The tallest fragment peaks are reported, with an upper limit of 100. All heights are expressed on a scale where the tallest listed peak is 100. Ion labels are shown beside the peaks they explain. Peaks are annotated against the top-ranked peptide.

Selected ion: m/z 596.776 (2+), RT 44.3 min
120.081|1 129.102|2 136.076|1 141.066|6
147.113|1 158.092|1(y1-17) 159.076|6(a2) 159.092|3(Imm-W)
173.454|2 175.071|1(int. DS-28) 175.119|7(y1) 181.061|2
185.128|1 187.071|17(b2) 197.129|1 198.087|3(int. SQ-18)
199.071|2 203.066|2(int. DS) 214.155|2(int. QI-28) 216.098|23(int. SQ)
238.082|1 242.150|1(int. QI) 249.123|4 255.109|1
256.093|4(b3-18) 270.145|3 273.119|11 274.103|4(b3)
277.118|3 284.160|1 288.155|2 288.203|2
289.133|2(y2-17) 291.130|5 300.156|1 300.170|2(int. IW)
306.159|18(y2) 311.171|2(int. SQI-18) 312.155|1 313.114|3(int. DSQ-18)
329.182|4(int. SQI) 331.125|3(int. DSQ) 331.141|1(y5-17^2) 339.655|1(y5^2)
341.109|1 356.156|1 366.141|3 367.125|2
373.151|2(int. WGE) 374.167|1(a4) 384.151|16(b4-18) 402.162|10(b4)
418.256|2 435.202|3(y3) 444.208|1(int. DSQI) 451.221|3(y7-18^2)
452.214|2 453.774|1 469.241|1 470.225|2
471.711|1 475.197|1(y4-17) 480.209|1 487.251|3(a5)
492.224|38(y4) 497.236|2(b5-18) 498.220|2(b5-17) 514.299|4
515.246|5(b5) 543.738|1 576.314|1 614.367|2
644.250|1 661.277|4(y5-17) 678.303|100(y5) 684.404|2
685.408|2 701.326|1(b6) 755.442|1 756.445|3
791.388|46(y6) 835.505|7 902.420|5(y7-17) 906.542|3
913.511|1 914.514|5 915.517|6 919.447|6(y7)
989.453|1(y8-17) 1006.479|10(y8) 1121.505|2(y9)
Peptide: ADSQIWGEMR - 0.99
PTMs: none
Calculated mass: 1191.5343 Da
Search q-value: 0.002

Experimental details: The study covers Sulfurospirillum multivorans and Sulfurospirillum cavolei NBRC 109482. Protease for the digest: trypsin. Fragment spectra were generated by HCD and measured on Orbitrap Fusion.